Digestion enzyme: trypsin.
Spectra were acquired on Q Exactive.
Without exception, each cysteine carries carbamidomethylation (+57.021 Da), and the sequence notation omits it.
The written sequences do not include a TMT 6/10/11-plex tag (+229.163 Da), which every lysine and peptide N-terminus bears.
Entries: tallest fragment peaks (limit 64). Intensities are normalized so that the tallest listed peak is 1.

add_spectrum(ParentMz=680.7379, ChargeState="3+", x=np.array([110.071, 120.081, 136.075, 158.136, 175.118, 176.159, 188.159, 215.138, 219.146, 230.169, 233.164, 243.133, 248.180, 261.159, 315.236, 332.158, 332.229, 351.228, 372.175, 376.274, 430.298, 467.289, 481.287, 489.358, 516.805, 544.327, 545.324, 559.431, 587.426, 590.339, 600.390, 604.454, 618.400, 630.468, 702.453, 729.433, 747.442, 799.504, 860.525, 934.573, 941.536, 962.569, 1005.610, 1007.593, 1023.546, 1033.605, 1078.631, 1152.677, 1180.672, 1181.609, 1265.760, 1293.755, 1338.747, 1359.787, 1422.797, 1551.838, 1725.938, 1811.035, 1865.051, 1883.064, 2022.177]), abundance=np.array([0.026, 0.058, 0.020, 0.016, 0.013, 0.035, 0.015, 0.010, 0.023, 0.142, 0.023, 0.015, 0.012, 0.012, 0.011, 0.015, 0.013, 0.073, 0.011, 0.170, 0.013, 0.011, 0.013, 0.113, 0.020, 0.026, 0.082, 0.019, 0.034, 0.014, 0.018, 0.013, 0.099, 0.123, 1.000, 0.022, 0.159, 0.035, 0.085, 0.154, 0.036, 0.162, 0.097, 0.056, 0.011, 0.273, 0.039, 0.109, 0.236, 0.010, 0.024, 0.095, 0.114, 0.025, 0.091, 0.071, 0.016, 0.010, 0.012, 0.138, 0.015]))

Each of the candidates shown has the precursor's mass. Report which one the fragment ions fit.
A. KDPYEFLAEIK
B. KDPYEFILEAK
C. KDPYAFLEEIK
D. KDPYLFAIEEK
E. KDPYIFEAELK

It's C: KDPYAFLEEIK. Count of matched b and y ions: 11 for A, 7 for B, 17 for C, 9 for D and 11 for E.

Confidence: 0.99
Interpreted peaks:
immonium F	120.081
immonium Y	136.075
internal LE-CO	215.138
cleaved tag	230.169
internal FL-CO	233.164
internal LE	243.133
internal FL	261.159
internal PYA	332.158
internal LEE	372.175
y(1)	376.274
y(2)	489.358
a(1)	559.431
b(1)	587.426
y(3)-H2O	600.390
y(3)	618.400
b(2)	702.453
y(4)-H2O	729.433
y(4)	747.442
b(3)	799.504
y(5)	860.525
a(4)	934.573
b(4)	962.569
a(5)	1005.610
y(6)	1007.593
b(5)	1033.605
y(7)	1078.631
a(6)	1152.677
b(6)	1180.672
a(7)	1265.760
b(7)	1293.755
y(9)	1338.747
b(8)	1422.797
b(9)	1551.838